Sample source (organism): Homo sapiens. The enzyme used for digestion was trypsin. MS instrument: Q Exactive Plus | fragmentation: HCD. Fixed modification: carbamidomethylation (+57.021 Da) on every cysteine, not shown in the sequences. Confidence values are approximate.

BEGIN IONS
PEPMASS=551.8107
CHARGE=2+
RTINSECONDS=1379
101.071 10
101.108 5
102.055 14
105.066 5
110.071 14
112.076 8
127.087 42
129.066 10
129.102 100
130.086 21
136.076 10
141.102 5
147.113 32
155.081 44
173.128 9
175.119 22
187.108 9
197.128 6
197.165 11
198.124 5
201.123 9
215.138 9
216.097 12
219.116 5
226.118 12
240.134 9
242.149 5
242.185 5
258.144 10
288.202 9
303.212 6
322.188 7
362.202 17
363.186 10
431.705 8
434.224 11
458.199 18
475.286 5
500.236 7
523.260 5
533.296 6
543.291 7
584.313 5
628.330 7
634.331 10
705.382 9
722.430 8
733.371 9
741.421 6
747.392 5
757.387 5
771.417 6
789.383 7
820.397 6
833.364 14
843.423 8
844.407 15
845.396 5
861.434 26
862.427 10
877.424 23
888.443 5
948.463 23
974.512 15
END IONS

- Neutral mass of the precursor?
  From (m/z − 1.00728) × 2 we get 1101.607 Da.

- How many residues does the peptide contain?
  It contains 9 residues.

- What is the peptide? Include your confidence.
  KIQEEISQK (99%)

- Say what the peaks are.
  Q immonium = 101.071, a1 = 101.108, E immonium = 102.055, y1-18 = 129.102, y1-17 = 130.086, y1 = 147.113, b2 = 242.185, y2-17 = 258.144, y3 = 362.202, y4 = 475.286, IQEE internal = 500.236, precursor-17^2 = 543.291, b5 = 628.330, y6 = 733.371, y7-18 = 843.423, y7-17 = 844.407, y7 = 861.434, y8 = 974.512
Probable co-eluting peptide: GPAGDATVASEK, 2+, precursor 551.77. Ions: b2 = 155.081, b3 = 226.118, y3 = 363.186, y4 = 434.224, y9 = 877.424, y10 = 948.463